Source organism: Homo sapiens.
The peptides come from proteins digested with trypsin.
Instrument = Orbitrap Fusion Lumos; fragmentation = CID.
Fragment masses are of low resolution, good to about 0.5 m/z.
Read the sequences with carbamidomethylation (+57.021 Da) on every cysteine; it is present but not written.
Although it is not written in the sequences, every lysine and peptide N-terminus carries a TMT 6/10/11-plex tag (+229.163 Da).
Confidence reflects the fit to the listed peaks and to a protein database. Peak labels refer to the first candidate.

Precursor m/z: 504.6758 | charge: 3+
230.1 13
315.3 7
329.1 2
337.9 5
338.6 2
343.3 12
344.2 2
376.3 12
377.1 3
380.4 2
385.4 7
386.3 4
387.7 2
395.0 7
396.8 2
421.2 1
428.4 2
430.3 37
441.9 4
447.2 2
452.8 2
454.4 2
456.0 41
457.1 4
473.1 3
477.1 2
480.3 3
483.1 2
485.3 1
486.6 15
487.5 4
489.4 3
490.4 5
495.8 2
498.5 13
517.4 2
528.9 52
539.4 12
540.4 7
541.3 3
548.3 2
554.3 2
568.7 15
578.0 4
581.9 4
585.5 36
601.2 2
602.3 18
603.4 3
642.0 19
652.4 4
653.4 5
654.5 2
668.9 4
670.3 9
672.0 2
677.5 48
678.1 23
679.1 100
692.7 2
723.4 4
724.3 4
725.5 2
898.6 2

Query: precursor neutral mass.
Neutral mass: 1511.006 Da; formula: (m/z − 1.00728) × 3.

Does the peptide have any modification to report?
The answer is no.

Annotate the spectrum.
376.3 (y1 +K), 602.3 (y3 +PE), 480.3 (y4^2 +K), 528.9 (y5^2 +P), 585.5 (y6^2 +L), 343.3 (b1 +I), 456.0 (b4^2 +LPK), 568.7 (b6^2 +PE), 315.3 (a1), 377.1 (y1 iso1), 603.4 (y3 iso1)

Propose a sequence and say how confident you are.
ILPKPEK - high, 98%